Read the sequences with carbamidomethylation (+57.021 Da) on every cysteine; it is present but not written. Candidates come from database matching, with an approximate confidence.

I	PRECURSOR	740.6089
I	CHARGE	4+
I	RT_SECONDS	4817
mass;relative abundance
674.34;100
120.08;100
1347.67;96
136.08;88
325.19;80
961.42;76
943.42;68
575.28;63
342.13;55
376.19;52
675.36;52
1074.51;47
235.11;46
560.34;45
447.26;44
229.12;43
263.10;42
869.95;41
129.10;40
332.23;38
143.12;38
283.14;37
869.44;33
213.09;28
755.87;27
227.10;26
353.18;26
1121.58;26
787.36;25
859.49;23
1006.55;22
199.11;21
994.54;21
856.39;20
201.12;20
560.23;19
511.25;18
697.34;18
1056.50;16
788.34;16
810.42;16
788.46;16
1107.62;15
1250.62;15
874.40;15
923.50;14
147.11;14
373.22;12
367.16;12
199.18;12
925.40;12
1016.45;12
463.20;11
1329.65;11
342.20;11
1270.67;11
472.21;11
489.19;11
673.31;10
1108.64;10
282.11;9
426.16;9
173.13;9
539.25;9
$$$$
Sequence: KLMSDPDSSIIDFYPEDFAIDLN(deam)GKK
Assignment confidence: very strong, 99%
Mods: deamidation on N23 | Formula: C133H203N29O45S | Mass error: -4.8 ppm | Matched intensity: 74% | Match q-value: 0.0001 | Protein: 5'-3' exoribonuclease 2 (Xrn2, Q9DBR1) | Position in protein: 616-641 | Species: Mus musculus | Precursor neutral mass: 2958.406 Da | Residues the ladder does not order: K1-M3, S4-D5, P6-D7, I11-F13, A19-I20, G24-K25
What each peak is: [(120.08, "imm F"), (129.10, "y1-H2O+"), (136.08, "imm Y"), (147.11, "y1+"), (173.13, "int. SI-CO"), (199.11, "int. PE-CO"), (201.12, "int. SI"), (213.09, "int. DP"), (227.10, "int. PE"), (229.12, "int. ID"), (235.11, "int. DF-CO"), (263.10, "int. DF"), (332.23, "y3+"), (342.13, "int. PED"), (373.22, "b3+"), (376.19, "int. IDF"), (426.16, "int. DFY"), (447.26, "y4+"), (472.21, "b9-H2O++"), (489.19, "int. PEDF"), (560.23, "int. PEDFA"), (560.34, "y5+"), (575.28, "b5+"), (674.34, "y12++"), (675.36, "y6+"), (755.87, "y13++"), (787.36, "b7+"), (856.39, "b8-H2O+"), (859.49, "y8+"), (874.40, "b8+"), (943.42, "b9-H2O+"), (961.42, "b9+"), (1006.55, "y9+"), (1056.50, "b10-H2O+"), (1074.51, "b10+"), (1121.58, "y10+"), (1250.62, "y11+"), (1347.67, "y12+")]

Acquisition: The biological source of the sample is Mus musculus. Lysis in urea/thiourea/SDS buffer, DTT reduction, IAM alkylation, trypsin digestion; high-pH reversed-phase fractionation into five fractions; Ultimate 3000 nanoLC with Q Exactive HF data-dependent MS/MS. Sample conditions: material: male germ cells; fraction: fraction 2. The digest was prepared with trypsin. Acquisition: HCD on Q Exactive HF.